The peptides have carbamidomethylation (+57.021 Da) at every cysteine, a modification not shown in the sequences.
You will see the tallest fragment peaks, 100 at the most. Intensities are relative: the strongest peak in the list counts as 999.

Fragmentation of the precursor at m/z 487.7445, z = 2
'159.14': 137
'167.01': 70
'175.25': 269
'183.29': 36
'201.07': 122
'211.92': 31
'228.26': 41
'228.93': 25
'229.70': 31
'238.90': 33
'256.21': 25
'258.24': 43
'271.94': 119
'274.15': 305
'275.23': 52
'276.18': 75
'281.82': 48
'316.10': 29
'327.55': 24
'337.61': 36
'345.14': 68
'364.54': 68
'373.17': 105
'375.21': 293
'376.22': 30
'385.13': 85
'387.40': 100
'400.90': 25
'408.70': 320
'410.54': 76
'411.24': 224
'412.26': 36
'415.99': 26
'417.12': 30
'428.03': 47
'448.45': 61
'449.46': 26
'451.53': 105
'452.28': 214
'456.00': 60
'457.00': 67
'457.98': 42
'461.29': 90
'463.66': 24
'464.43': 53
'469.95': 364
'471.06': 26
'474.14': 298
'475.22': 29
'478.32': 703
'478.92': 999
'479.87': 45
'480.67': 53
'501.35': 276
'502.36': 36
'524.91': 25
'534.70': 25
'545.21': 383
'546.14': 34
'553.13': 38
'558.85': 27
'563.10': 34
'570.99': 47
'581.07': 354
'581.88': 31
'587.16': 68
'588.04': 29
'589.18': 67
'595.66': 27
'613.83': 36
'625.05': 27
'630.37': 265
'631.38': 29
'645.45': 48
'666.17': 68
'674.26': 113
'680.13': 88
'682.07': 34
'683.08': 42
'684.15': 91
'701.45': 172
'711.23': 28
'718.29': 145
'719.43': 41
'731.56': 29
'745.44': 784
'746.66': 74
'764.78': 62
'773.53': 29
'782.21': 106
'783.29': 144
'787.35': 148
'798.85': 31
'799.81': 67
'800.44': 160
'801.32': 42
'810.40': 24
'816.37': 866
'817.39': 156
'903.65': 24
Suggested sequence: ASADENLVR (high)
Molecular formula: C39H67N13O16 | Error: -8.6 ppm | Intensity explained: 49% | Protein match: Mitochondrial glycoprotein-like (Os06g0326500, A0A0P0WW77)
Peak labels:
159.14  b2
175.25  y1
274.15  y2
345.14  b4
373.17  y6 2+
387.40  y3
408.70  y7 2+
452.28  y8 2+
474.14  b5
475.22  b5 isotope
478.92  precursor-H2O 2+
501.35  y4
502.36  y4 isotope
630.37  y5
631.38  y5 isotope
701.45  b7
745.44  y6
783.29  b8-NH3
800.44  b8
801.32  b8 isotope
816.37  y7
817.39  y7 isotope

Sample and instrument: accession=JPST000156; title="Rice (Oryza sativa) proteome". Organism: Oryza sativa. Sample conditions: material: undifferentiated cultured cells; extract: tryptic digest; fraction: IEF fraction 1. Cleaved with trypsin. Spectrometer: LTQ Orbitrap. Fragments were measured at unit resolution, so match them within 0.5 m/z.